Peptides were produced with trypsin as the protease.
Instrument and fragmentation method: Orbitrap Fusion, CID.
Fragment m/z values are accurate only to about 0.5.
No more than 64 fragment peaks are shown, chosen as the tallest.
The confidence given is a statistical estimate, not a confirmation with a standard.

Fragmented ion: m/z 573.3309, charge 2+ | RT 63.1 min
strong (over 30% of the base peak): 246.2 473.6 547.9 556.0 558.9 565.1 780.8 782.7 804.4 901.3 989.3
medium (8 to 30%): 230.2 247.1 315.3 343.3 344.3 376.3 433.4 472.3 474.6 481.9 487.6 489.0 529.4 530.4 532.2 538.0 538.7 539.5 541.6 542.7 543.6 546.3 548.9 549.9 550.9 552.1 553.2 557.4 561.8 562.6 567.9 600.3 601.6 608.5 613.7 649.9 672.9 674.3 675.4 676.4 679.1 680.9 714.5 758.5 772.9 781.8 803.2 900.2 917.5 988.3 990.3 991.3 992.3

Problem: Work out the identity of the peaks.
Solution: 246.2 [y2], 343.3 [b1], 472.3 [y4], 674.3 [b4], 315.3 [a1]

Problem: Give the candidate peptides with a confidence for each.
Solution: (+229.16)-IMLSPEAR [95%]

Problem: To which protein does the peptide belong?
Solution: NAD kinase (NADK, O95544), residues 368 to 375.

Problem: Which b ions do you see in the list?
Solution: b1 and b4.

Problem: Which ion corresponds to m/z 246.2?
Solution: Peak at m/z 246.2, assigned y2: the last 2 residues (AR), charge 1+.

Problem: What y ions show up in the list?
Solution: y2 and y4.